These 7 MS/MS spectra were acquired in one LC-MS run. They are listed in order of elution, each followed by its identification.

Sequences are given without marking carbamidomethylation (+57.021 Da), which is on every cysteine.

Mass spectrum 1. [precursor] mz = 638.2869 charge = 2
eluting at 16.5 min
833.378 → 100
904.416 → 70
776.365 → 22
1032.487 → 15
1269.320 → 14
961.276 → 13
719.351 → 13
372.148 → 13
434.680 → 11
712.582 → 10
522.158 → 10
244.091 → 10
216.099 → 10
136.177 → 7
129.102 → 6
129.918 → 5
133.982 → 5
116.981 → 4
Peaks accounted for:
y8	719.35
y9 +G	776.37
y10 +G	833.38
y11 +A	904.42
y12 +Q	1032.49
b2 +NE	244.09
b3 +Q	372.15
a2	216.10
Potential peptides:
  NEQAGGGGTSGQGR - 0.90

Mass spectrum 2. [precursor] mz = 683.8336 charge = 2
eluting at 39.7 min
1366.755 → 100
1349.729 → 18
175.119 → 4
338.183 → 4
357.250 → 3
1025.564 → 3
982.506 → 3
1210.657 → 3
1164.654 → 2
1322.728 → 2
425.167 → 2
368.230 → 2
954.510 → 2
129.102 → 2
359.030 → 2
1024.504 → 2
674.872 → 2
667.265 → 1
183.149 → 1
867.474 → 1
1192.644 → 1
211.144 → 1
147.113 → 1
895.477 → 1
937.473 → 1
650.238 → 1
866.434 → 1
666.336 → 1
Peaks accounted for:
y1 +R	175.12
y2 +Y	338.18
y7	866.43
y8 +A	937.47
y9 +S	1024.50
Potential peptides:
  DGGLSASTKPDYR - 0.90

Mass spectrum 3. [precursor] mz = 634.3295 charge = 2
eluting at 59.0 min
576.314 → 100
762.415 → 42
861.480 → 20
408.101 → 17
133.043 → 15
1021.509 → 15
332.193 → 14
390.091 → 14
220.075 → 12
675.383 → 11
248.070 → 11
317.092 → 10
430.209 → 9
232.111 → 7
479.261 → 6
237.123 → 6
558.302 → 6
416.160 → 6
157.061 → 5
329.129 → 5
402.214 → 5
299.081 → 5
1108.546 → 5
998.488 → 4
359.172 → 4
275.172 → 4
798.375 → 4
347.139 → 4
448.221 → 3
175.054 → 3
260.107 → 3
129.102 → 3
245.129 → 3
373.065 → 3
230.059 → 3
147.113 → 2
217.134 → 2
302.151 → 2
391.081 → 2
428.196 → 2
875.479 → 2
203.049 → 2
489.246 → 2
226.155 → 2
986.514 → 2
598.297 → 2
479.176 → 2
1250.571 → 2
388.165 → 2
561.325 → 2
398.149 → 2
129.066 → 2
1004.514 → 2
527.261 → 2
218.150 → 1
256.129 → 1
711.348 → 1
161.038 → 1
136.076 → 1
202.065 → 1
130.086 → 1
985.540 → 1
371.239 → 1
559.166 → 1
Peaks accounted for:
y1 +K	147.11
y5	561.33
y8 +NSL	875.48
y1-18	129.10
y1-17	130.09
y9-18	985.54
y9-17	986.51
a2	237.12
Imm-Y	136.08
Potential peptides:
  TYQNSLTALEK - 0.90
Another precursor seems to contribute: CSCVSVPFGGAK (2+, m/z 634.79): y2 218.15, b2 248.07, y3 275.17, y4 332.19, b3 408.10, y5 479.26, y6 576.31, y7 675.38, y8 762.42, y9 861.48, y10 1021.51, y11 1108.55

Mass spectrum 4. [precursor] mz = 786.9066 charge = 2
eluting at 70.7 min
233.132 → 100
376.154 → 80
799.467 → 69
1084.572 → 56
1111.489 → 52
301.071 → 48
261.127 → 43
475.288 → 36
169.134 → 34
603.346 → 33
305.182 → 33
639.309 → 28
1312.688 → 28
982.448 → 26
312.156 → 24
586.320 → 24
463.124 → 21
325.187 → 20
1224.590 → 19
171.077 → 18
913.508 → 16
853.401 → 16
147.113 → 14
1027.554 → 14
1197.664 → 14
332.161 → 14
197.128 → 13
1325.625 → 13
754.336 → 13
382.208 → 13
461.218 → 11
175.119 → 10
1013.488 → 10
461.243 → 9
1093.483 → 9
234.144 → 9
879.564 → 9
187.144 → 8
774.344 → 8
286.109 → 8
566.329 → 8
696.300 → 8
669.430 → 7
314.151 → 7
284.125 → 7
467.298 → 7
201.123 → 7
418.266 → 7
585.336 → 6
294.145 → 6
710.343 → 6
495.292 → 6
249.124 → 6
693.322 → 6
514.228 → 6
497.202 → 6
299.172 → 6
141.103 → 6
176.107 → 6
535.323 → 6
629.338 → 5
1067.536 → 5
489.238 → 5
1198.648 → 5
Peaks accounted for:
y1 +K	147.11
y2 +S	234.14
y3 +A	305.18
y4 +I	418.27
y5 +G	475.29
y6 +Q	603.35
y8 +PV	799.47
y9 +N	913.51
y10 +N	1027.55
y11 +G	1084.57
y12 +I	1197.66
y13 +D	1312.69
b2 +M[+15.9949]I	261.13
b3 +D	376.15
b4 +I	489.24
b7 +GNN	774.34
y6-18	585.34
y6-17	586.32
b2-64	197.13
b3-64	312.16
b7-64	710.34
a2	233.13
a4	461.24
internal-QGI	299.17
internal-PVQ	325.19
internal-PVQG	382.21
internal-PVQGI	495.29
internal-PVQGIA	566.33
Potential peptides:
  M[+15.9949]IDIGNNPVQGIASK - 0.99

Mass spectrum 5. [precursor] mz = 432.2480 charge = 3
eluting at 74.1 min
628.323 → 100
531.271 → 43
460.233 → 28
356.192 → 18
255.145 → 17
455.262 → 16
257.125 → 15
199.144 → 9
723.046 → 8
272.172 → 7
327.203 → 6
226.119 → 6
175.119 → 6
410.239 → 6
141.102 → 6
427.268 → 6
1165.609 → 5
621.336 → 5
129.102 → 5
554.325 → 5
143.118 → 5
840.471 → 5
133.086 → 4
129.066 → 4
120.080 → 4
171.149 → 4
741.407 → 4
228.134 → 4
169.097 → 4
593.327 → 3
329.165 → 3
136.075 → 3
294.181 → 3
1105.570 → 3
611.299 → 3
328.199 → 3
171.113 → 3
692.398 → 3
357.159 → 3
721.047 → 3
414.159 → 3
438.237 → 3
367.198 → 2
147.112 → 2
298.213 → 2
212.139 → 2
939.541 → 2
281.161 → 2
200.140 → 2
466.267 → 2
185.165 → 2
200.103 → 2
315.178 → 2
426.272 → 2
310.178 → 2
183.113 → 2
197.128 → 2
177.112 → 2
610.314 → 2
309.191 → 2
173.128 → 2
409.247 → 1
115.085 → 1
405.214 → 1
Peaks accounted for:
y1 +R	175.12
y2 +P	272.17
y4 +GM	460.23
y5 +A	531.27
y6 +P	628.32
y7 +I	741.41
y8 +V	840.47
y9 +V	939.54
b2 +GA	129.07
b3 +Q	257.13
b4 +V	356.19
b5 +V	455.26
b6 +V	554.33
y2-17	255.15
y6-17	611.30
b5-17	438.24
a4	328.20
a5	427.27
internal-PA-28	141.10
internal-PA	169.10
internal-VV-28	171.15
internal-VV	199.14
internal-AQ	200.10
internal-QV-28	200.14
internal-PAG	226.12
internal-QV	228.13
internal-VVV	298.21
internal-QVV	327.20
internal-PAGM	357.16
internal-QVVV	426.27
Potential peptides:
  GAQVVVIPAGMPR - 0.99

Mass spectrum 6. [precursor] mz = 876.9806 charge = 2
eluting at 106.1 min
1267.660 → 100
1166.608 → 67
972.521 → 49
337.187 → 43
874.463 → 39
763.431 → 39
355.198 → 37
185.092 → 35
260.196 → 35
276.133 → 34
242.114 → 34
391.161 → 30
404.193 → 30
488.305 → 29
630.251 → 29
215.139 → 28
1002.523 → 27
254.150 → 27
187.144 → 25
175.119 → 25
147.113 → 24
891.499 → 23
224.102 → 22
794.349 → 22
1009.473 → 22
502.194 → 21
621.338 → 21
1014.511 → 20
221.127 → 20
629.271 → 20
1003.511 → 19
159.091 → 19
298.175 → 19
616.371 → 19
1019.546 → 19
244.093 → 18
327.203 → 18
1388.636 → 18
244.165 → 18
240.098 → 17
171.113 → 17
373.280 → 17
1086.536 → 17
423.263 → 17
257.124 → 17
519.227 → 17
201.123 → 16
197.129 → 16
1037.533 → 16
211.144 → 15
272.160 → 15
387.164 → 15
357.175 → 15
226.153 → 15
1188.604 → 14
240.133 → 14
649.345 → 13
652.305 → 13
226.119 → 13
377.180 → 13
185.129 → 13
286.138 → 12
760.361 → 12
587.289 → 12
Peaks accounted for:
y1 +K	147.11
y2 +L	260.20
y3 +I	373.28
y4 +D	488.31
y5 +Q	616.37
y6 +F	763.43
y7 +Q	891.50
y8 +Q	1019.55
y9 +F	1166.61
y10 +T	1267.66
b2 +LG	171.11
b3 +T	272.16
y7-17	874.46
y8-17	1002.52
b3-18	254.15
b4-18	355.20
b9-18	972.52
a3	244.17
internal-QDI	357.18
internal-TFQ	377.18
internal-FQD	391.16
internal-FQQ	404.19
Potential peptides:
  LGTTLTFQQFQDILK - 0.99

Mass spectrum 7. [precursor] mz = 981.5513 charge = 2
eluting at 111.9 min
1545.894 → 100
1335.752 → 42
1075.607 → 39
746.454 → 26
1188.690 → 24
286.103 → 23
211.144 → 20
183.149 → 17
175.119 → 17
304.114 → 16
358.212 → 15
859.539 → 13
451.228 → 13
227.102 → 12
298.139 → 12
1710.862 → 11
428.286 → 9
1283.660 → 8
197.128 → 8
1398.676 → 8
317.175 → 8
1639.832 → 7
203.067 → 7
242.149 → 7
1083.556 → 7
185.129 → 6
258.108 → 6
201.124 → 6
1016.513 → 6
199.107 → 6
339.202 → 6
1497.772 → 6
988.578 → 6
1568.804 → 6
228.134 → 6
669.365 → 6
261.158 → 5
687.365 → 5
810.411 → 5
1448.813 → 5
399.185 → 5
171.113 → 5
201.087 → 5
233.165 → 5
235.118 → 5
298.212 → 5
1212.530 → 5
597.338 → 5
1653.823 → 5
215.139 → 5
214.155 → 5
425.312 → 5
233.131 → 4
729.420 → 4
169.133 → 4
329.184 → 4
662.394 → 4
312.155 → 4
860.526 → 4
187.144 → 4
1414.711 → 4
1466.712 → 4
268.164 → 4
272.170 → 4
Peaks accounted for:
y1 +R	175.12
y6	746.45
y7 +I	859.54
y8 +E	988.58
y9 +S	1075.61
y10 +L	1188.69
y11 +F	1335.75
y13 +PI	1545.89
b2 +SD	203.07
b3 +T	304.11
y6-17	729.42
b3-18	286.10
b4-18	399.19
internal-IP-28	183.15
internal-TI-28	187.14
internal-TI-18	197.13
internal-LS	201.12
internal-IP	211.14
internal-TI	215.14
internal-IF-28	233.17
internal-IF	261.16
internal-PIF	358.21
internal-PIFLSE	687.37
Potential peptides:
  SDTIPIFLSEIPLLFTR - 0.99

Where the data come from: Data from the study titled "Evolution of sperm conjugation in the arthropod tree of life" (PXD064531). Conditions of this sample: organism: Cuerna striata; material: spermatostyles (pooled from several males); extract: SDS-PAGE gel slice, in-gel tryptic digest; fraction: gel slice 4. Proteins were proteolysed with trypsin. MS instrument: Orbitrap Fusion Lumos.